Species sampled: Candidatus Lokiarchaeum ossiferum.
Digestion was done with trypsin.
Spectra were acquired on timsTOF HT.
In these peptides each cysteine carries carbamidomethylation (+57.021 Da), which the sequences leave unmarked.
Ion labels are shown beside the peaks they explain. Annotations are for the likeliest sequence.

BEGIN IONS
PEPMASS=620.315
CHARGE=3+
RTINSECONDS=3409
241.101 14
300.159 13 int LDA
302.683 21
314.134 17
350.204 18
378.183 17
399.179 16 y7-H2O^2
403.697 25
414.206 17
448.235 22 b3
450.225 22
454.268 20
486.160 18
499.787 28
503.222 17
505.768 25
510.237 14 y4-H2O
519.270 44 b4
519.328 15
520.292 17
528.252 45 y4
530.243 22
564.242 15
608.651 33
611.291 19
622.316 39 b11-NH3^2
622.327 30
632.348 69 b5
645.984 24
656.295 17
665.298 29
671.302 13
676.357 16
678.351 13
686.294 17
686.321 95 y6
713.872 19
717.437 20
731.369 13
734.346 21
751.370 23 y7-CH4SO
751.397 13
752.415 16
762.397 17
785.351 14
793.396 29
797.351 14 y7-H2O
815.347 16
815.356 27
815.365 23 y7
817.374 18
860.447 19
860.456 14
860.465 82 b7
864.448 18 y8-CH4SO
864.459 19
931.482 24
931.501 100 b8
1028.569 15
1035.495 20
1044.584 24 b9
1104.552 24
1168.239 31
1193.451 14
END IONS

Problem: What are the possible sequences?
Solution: RYQAILDALESASM(ox)FK
Certainty: 0.99

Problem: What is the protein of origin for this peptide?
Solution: Ferritin-like diiron domain-containing protein (NEF87_002171, A0ABY6HTK6), residues 155 to 170.

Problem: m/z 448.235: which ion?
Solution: You are looking at b3 at m/z 448.235, which corresponds to the first 3 residues (RYQ), charge 1+.

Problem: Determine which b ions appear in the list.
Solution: b3, b4, b5, b7, b8 and b9.